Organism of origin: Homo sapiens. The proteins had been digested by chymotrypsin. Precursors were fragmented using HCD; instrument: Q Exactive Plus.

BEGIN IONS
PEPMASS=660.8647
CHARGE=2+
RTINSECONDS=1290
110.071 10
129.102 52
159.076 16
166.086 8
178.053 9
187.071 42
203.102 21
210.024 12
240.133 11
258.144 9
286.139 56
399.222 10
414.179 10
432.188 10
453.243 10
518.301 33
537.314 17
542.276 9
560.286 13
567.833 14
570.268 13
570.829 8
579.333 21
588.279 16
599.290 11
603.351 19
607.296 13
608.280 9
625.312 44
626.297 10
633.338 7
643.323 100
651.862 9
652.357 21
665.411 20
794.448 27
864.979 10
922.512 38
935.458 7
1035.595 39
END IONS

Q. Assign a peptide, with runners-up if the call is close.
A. DAVLQEKAKRY
Chance of being right: 0.99
Other contenders: none in contention

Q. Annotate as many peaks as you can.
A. 286.139 is b3, 187.071 is b2, 1035.595 is y8, 922.512 is y7, 518.301 is y8^2, 794.448 is y6, 652.357 is prec-17^2, 665.411 is y5, 603.351 is y10^2, 537.314 is y4, 159.076 is a2, 567.833 is y9^2, 399.222 is b4, 453.243 is y7-17^2, 651.862 is prec-18^2, 258.144 is a3

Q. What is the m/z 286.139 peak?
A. The signal at m/z 286.139 is annotated b3: the first 3 residues (DAV), charge 1+.

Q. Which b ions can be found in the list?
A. b2, b3 and b4.

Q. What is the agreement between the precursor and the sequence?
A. From the calculated m/z, 660.8672, an error of -3.7 ppm follows.